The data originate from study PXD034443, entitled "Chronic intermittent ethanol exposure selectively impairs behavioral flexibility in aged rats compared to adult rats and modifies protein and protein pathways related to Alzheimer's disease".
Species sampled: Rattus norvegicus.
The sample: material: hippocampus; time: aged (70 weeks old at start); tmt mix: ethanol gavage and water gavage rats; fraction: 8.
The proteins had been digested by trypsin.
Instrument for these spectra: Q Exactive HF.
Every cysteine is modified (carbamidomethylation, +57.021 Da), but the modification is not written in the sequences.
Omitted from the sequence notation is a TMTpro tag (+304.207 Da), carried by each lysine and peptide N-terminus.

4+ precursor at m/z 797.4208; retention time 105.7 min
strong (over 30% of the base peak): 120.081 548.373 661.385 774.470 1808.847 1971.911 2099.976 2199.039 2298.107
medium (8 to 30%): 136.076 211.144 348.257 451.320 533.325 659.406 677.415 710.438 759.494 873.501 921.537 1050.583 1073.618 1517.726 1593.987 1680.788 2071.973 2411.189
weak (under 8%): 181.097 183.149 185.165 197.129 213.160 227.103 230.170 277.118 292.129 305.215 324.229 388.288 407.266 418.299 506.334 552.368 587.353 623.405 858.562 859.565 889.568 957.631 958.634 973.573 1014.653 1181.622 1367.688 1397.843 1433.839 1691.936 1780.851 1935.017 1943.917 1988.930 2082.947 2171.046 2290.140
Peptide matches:
#1 LDQLFEMADQYQYQVVLVEPK with a sodium ion in place of a proton (+21.982 Da) (unlocalised): 0.90
Source protein: 2',3'-cyclic-nucleotide 3'-phosphodiesterase (Cnp, P13233)
Residues: 130-150
Precursor neutral mass: 3185.654 Da
Ion assignments: 451.320 [y1+], 548.373 [y2+], 677.415 [y3+], 889.568 [y5+], 1935.017 [y13+], 418.299 [b1+], 533.325 [b2+], 661.385 [b3+], 774.470 [b4+], 921.537 [b5+], 1050.583 [b6+], 1181.622 [b7+], 1517.726 [b10+], 1680.788 [b11+], 1808.847 [b12+], 1971.911 [b13+], 2099.976 [b14+], 2199.039 [b15+], 2298.107 [b16+], 2411.189 [b17+], 659.406 [y3-H2O+], 2082.947 [b14-NH3+], 1780.851 [a12+], 1943.917 [a13+], 2071.973 [a14+], 2171.046 [a15+], 185.165 [internal-VL-CO], 213.160 [internal-VL], 227.103 [internal-EP], 277.118 [internal-FE], 292.129 [internal-QY], 120.081 [imm(F)], 136.076 [imm(Y)], 305.215 [intact tag]